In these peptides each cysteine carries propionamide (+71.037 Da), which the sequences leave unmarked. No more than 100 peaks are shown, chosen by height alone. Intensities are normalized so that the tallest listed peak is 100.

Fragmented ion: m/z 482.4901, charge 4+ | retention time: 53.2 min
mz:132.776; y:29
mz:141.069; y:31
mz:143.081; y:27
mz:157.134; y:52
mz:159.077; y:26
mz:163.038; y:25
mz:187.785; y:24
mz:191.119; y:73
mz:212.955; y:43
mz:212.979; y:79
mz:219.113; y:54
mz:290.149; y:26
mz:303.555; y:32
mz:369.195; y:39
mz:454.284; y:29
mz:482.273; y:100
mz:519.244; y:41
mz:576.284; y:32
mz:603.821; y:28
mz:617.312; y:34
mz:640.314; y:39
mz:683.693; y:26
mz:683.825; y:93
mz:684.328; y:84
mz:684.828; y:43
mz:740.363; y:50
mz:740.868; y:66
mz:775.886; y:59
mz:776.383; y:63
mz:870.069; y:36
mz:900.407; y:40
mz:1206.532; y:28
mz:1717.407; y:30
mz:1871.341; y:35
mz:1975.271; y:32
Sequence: GTFAALSELHCDKLHVD, probability 90%
Calculated monoisotopic mass: 1925.9305 Da
Intensity explained: 43%
Bonds covered: 7 of 16
Source protein: Hemoglobin subunit beta (HBB, P02070)
Position in protein: 82-98
Protein's organism: Bos taurus
Observed mass: 1925.931 Da
Peak annotations: 141.069 -> b2-H2O | 159.077 -> b2 | 290.149 -> internal FAA | 519.244 -> y8^2+ | 640.314 -> y10^2+ | 683.825 -> y11^2+ | 684.328 -> y11^2+ isotope | 684.828 -> y11^2+ 2nd isotope | 740.363 -> y12^2+ | 740.868 -> y12^2+ isotope | 775.886 -> y13^2+ | 776.383 -> y13^2+ isotope | 900.407 -> y7

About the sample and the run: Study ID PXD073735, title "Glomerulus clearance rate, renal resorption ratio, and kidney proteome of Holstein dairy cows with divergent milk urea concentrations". Source species: Bos taurus. Sample conditions: strain: German Holstein; material: kidney cortex and medulla; medium: total mixed ration, 15% crude protein. Protease used: trypsin. Instrument of acquisition: Q Exactive HF.